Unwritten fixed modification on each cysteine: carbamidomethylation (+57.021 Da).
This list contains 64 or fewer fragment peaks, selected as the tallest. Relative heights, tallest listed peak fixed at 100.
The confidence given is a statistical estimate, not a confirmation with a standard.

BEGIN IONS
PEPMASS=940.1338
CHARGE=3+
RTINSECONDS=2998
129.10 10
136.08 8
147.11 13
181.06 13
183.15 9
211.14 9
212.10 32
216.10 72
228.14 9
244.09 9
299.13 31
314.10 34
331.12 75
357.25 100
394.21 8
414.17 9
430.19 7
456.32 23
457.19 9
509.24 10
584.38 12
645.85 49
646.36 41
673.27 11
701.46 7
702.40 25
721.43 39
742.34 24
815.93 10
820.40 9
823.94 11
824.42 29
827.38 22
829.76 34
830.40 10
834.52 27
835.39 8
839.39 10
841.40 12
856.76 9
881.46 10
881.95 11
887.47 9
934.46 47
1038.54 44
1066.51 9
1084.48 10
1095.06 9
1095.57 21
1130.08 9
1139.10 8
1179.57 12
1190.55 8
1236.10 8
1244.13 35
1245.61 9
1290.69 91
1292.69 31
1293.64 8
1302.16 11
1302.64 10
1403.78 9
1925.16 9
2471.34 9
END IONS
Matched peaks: {"y1 +K": 147.11, "y3 +PI": 357.25, "y4 +V": 456.32, "y5 +Q": 584.38, "y6 +H": 721.43, "y7 +I": 834.52, "y11": 1290.69, "y11++": 645.85, "y12 +L": 1403.78, "y12++": 702.40, "y14++ +QD": 823.94, "y15++ +D": 881.46, "y18++ +SNL": 1038.54, "y19++ +L": 1095.06, "y22++ +PNS": 1244.13, "y22+++": 829.76, "b2 +SQ": 216.10, "b3 +D": 331.12, "b7": 742.34, "y1-H2O": 129.10, "y20-NH3++": 1130.08, "b3-NH3": 314.10, "internal LP-CO": 183.15, "internal LP": 211.14, "internal PN": 212.10, "internal NL": 228.14, "internal QD": 244.09, "internal PNS": 299.13, "internal SNLD": 430.19, "internal PNNM": 457.19, "y19++ 13C": 1095.57}
Candidates, best first: {"SQDPNSLSNLDQDLPNNMIHQVPIK as its M+1 isotope": "90%"}
Theoretical neutral mass: 2816.3763 Da; Bond coverage: 14 of 24; From protein: UDP-glucose:glycoprotein glucosyltransferase 1 (UGGT1, Q9NYU2); Residues: 1442-1466; Organism: Homo sapiens; Order taken from the database: S1-Q2, P4-S6, S8-L10, Q12-D13, P15-M18, P23-I24

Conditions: Species sampled: Homo sapiens. Fragmentation: HCD.